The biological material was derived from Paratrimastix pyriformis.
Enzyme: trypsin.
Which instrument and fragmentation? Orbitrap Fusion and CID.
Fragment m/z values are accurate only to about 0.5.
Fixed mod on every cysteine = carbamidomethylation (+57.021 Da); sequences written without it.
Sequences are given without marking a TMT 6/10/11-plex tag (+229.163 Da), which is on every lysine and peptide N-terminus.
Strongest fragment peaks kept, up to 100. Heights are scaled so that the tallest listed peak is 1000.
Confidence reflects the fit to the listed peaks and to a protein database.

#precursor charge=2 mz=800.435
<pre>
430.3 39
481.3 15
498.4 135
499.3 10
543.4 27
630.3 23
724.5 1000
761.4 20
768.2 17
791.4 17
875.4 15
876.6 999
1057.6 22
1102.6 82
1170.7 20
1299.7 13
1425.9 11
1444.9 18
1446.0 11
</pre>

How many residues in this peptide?
Peptide length = 12 residues.

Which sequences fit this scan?
1. AELSMDPEPLLR | 99%

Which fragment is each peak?
430.3 is b2; 498.4 is y4; 499.3 is y4 13C; 543.4 is b3; 630.3 is b4; 724.5 is y6; 761.4 is b5; 876.6 is b6; 1057.6 is y9; 1102.6 is b8; 1299.7 is y11; 1425.9 is b11

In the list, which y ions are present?
y4, y6, y9 and y11.